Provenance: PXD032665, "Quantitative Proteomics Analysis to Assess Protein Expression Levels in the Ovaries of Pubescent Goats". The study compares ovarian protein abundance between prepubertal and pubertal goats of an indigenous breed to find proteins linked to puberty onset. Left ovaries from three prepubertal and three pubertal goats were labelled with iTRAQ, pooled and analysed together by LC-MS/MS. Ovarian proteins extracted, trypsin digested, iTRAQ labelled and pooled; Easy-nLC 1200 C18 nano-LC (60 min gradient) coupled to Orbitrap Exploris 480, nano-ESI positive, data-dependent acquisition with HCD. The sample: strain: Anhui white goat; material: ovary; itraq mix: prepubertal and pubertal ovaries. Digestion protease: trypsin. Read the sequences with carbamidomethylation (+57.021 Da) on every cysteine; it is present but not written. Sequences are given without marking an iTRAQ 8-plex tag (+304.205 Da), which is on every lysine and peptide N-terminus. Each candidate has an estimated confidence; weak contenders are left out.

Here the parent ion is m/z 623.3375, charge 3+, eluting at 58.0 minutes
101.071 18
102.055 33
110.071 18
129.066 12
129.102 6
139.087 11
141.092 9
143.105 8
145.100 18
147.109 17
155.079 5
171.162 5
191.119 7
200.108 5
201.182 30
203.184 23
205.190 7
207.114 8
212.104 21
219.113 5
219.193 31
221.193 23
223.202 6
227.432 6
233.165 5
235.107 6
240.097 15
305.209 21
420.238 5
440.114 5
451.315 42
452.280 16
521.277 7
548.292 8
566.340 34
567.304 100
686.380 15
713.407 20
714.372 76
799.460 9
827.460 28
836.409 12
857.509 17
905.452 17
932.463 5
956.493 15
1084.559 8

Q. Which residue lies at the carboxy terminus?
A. K, that is, lysine.

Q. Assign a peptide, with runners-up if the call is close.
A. FN(deam)FLEQAFDK [almost certain]

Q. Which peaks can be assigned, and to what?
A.
451.315,y1
566.340,y2
713.407,y3
521.277,y6++
452.280,b1
567.304,b2
714.372,b3
827.460,b4
956.493,b5
1084.559,b6
686.380,a3
799.460,a4
219.113,internal AF
101.071,immonium Q
102.055,immonium E
305.209,whole tag

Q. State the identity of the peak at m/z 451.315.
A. mz=451.315; ion=y1; description=the last residue (K), charge 1+

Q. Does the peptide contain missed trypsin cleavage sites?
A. Zero missed sites.

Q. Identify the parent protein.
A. Potassium channel tetramerization domain containing 12 (KCTD12, A0A452EBU5), residues 277 to 286 (other genes whose proteins hold it: 1).

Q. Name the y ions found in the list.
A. y1, y2, y3 and y6.